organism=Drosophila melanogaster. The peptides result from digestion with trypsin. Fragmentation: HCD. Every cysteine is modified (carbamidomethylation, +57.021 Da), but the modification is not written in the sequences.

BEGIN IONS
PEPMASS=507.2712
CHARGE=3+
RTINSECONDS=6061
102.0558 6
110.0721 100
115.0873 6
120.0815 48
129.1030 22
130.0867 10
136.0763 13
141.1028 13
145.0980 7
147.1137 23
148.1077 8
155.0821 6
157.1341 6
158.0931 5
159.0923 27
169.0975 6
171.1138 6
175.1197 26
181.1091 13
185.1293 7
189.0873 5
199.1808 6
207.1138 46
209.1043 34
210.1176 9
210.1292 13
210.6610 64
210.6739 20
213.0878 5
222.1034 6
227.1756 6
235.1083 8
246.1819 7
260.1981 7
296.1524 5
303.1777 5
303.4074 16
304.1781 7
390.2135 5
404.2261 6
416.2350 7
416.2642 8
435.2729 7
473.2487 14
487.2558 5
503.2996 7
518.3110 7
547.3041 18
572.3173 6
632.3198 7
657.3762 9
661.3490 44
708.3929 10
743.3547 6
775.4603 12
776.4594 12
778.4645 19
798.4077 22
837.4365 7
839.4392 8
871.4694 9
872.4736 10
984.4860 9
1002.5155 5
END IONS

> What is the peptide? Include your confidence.
HALLTWHNMLQR
Match confidence: secure
Also possible: -

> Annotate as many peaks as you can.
{"y1+": 175.12, "y2+": 303.18, "y3+": 416.26, "y4+": 547.30, "y5+": 661.35, "y6+": 798.41, "y7+": 984.49, "b2+": 209.10, "b4+": 435.27, "b8++": 487.26, "y1-NH3+": 158.09, "b3-H2O+": 304.18, "b5-H2O+": 518.31, "a2+": 181.11, "immonium H": 110.07, "immonium W": 159.09}

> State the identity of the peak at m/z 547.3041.
The ion y4+ accounts for m/z 547.3041: the last 4 residues (MLQR), charge 1+.

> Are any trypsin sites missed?
There are none.